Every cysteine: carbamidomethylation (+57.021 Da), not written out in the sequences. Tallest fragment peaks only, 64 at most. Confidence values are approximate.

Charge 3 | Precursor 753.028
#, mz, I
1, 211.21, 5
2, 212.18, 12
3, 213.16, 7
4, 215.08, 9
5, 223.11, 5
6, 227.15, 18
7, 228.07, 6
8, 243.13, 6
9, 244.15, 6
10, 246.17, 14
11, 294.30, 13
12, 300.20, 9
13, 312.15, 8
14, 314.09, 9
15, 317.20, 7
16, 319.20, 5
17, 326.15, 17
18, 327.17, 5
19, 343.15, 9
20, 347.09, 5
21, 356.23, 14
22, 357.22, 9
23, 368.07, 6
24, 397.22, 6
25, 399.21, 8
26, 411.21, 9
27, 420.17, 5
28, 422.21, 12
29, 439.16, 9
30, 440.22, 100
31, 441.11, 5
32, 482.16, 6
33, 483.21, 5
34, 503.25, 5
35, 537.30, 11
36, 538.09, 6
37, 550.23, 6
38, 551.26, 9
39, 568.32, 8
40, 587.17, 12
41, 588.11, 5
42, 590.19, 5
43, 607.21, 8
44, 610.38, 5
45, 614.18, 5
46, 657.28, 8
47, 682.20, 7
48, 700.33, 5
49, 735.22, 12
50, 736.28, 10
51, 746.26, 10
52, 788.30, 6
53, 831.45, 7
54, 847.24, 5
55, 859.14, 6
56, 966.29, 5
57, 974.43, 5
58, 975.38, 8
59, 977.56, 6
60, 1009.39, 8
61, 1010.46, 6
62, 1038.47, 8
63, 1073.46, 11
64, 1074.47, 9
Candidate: DPIIFAMANPNPEIM(+15.99)PEDAR
How sure: near certain, 98%
Modified residues: oxidation on M15 | Theoretical neutral mass: 2256.0555 Da | Intensity explained: 27% | Cleavages seen: 7 of 19 | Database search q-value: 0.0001 | Protein: Bifunctional malic/malolactic enzyme (ytsJ, O34962) | Residues: 278-297 | Species: Bacillus subtilis | Neutral mass: 2256.062 Da
Assignments:
y2: 246.17
y5++: 294.30
b3: 326.15
y3-H2O: 343.15
a4: 411.21
b4: 439.16
y9++: 537.30
b5-H2O: 568.32
y5: 587.17
y5 13C: 588.11
b6: 657.28
y13++: 735.22
b7: 788.30
a8: 831.45
y9: 1073.46
y9 13C: 1074.47

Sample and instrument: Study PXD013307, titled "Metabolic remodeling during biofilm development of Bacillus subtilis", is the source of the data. Source organism: Bacillus subtilis subsp. subtilis NCIB 3610 = ATCC 6051 = DSM 10. Recorded for this sample: strain: NCIB 3610; material: pellicle biofilm cells; time: 32 h. Digested with trypsin. Fragmentation was done with HCD. Fragment tolerance: 0.5 m/z.